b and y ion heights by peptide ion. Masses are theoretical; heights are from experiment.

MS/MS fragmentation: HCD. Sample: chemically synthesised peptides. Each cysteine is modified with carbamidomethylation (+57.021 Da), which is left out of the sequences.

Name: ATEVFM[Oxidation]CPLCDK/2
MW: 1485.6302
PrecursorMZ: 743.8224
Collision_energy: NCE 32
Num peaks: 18
147.113 70 y1
173.092 250 b2
262.140 160 y2
302.135 430 b3
401.203 130 b4
422.170 470 y3
470.190 50 y7^2
535.254 90 y4
543.724 130 y8^2
548.271 40 b5
593.259 20 y9^2
632.307 999 y5
695.307 20 b6
792.338 649 y6
939.373 410 y7
1086.442 659 y8
1185.510 180 y9
1314.553 70 y10

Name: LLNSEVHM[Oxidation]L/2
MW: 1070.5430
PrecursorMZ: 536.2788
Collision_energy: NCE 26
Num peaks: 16
132.102 20 y1
227.175 490 b2
279.137 40 y2
341.218 80 b3
366.173 10 y6^2
416.196 200 y3
423.195 50 y7^2
428.250 20 b4
470.731 40 b8^2
479.737 70 y8^2
515.265 140 y4
557.293 20 b5
644.307 90 y5
731.339 260 y6
845.382 999 y7
958.466 130 y8

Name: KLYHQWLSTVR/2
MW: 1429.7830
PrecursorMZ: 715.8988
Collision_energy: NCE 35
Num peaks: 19
175.119 483 y1
242.186 77 b2
274.187 33 y2
375.235 66 y3
405.250 121 b3
445.248 44 y7^2
462.267 241 y4
513.778 428 y8^2
542.309 165 b4
575.351 285 y5
595.309 187 y9^2
651.851 154 y10^2
670.367 77 b5
761.430 823 y6
856.446 33 b6
889.489 999 y7
1026.548 615 y8
1189.611 340 y9
1302.695 99 y10

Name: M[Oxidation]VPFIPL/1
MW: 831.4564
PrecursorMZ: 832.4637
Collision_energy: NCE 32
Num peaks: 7
229.155 999 y2
247.111 909 b2
342.239 190 y3
344.164 200 b3
491.232 799 b4
586.360 230 y5
604.316 729 b5

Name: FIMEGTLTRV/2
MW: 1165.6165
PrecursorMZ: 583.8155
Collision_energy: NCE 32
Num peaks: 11
261.160 250 b2
274.187 10 y2
375.235 30 y3
392.200 20 b3
453.739 10 y8^2
488.319 50 y4
589.367 60 y5
646.388 450 y6
775.431 410 y7
906.471 999 y8
1019.555 50 y9

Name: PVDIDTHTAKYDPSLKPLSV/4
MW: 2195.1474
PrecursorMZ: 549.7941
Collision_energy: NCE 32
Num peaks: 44
118.086 410 y1
197.128 609 b2
205.118 659 y2
312.155 529 b3
389.690 100 b7^2
415.255 629 y4
420.763 999 y8^2
425.239 100 b4
440.214 90 b8^2
452.886 759 b12^3
475.733 50 b9^2
485.237 80 b13^3
514.247 140 b14^3
519.287 60 y14^3
539.780 90 b10^2
540.266 669 b5
543.350 260 y5
551.942 30 b15^3
552.970 170 y15^3
591.312 50 y16^3
621.312 180 b11^2
623.856 40 y11^2
626.991 50 b17^3
629.007 90 y17^3
641.314 70 b6
656.434 240 y6
659.374 50 y12^2
664.686 60 b18^3
667.349 250 y18^3
678.825 340 b12^2
693.697 40 b19^3
700.372 200 y19^3
709.898 130 y13^2
743.466 290 y7
770.868 100 b14^2
827.410 130 b15^2
828.951 70 y15^2
840.519 819 y8
879.421 40 b8
886.465 80 y16^2
891.457 60 b16^2
950.458 70 b9
955.546 50 y9
1118.609 50 y10

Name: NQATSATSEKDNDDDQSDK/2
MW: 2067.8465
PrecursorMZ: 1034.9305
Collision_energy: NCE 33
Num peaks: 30
147.113 140 y1
243.109 999 b2
262.140 150 y2
314.146 539 b3
349.172 250 y3
415.194 230 b4
477.230 270 y4
502.226 20 b5
573.263 40 b6
592.257 280 y5
707.284 260 y6
748.803 40 y13^2
784.321 70 y14^2
822.311 80 y7
827.837 140 y15^2
878.361 280 y16^2
913.880 350 y17^2
936.354 250 y8
977.909 80 y18^2
1051.381 280 y9
1133.507 40 b11
1179.476 230 y10
1308.519 110 y11
1362.577 60 b13
1395.551 200 y12
1477.604 30 b14
1496.598 190 y13
1567.635 80 y14
1592.631 30 b15
1654.667 90 y15

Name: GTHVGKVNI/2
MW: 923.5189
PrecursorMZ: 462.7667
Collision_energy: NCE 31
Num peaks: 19
132.102 150 y1
159.076 70 b2
246.145 320 y2
290.664 20 b6^2
296.135 999 b3
340.198 30 b7^2
345.213 70 y3
383.732 969 y7^2
395.204 380 b4
397.219 130 b8^2
434.256 60 y8^2
452.225 120 b5
473.308 50 y4
530.330 679 y5
580.320 190 b6
629.398 490 y6
679.389 200 b7
766.457 110 y7
793.432 100 b8

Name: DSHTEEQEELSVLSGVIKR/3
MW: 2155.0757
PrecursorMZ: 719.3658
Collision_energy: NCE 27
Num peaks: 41
175.119 120 y1
203.066 20 b2
303.214 50 y2
330.214 110 y6^2
340.125 170 b3
386.756 200 y7^2
414.162 30 b7^2
416.298 70 y3
436.290 110 y8^2
441.173 90 b4
478.683 130 b8^2
479.806 180 y9^2
515.366 70 y4
536.348 110 y10^2
543.205 300 b9^2
570.215 40 b5
572.388 460 y5
599.747 180 b10^2
600.869 40 y11^2
643.263 230 b11^2
659.420 999 y6
665.390 30 y12^2
692.797 30 b12^2
699.258 80 b6
729.420 50 y13^2
749.339 50 b13^2
772.504 859 y7
792.855 40 b14^2
793.941 100 y14^2
827.317 110 b7
871.572 200 y8
908.986 400 y16^2
956.359 150 b8
958.604 410 y9
977.516 20 y17^2
1071.688 80 y10
1085.402 320 b9
1198.486 120 b10
1200.731 30 y11
1285.518 90 b11
1384.586 30 b12

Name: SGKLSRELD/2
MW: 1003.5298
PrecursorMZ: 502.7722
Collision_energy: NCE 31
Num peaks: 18
134.045 50 y1
145.061 60 b2
247.129 40 y2
273.156 170 b3
379.711 190 b7^2
386.240 270 b4
430.745 430 y7^2
436.253 370 b8^2
459.256 260 y8^2
473.272 20 b5
532.273 70 y4
619.305 769 y5
629.373 30 b6
732.389 999 y6
758.416 100 b7
860.484 60 y7
871.500 30 b8
917.505 10 y8